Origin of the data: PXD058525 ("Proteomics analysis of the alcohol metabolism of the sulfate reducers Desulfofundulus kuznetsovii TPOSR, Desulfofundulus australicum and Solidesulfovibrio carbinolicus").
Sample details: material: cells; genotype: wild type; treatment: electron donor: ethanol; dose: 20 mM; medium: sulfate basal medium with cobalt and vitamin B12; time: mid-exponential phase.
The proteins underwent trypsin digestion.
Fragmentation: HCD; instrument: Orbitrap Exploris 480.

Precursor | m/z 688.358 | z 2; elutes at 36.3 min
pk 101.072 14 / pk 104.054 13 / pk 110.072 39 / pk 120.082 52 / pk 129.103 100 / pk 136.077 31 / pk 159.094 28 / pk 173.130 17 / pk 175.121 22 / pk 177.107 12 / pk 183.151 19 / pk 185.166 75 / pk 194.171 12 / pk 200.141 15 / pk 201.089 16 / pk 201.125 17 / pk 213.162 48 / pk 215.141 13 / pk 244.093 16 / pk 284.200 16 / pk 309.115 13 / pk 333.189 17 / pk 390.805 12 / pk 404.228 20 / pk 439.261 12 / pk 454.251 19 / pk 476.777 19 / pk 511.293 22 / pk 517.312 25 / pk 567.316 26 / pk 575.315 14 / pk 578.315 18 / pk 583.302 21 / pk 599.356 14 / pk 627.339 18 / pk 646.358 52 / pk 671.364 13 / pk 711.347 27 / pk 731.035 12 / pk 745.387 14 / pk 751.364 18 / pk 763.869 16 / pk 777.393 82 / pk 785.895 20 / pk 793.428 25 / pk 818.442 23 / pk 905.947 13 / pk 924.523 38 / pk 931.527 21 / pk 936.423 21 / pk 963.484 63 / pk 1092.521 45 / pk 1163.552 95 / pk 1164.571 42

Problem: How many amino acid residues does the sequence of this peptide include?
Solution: It has 12 residues.

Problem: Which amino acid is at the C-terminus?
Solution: The residue is arginine (R).

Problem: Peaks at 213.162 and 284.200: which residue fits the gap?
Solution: Observed 71.038, residue mass 71.037, matched to alanine (A).

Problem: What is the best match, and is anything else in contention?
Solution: LVAEWMELAASR
Estimated probability: 99%
Not ruled out: none found

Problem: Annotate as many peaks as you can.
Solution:
* 175.12 = y1
* 333.19 = y3
* 404.23 = y4
* 517.31 = y5
* 646.36 = y6
* 777.39 = y7
* 963.48 = y8
* 1092.52 = y9
* 1163.55 = y10
* 213.16 = b2
* 284.20 = b3
* 185.17 = a2
* 201.09 = int(AE)
* 104.05 = Imm-M
* 159.09 = Imm-W

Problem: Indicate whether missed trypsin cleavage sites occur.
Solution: None were missed.

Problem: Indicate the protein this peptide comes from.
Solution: SAM-dependent methyltransferase (C3Y92_12805, A0A4P6HRX3, Solidesulfovibrio carbinolicus), residues 403 to 414.

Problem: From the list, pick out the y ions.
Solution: y1, y3, y4, y5, y6, y7, y8, y9 and y10.

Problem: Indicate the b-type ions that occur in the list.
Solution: b2 and b3.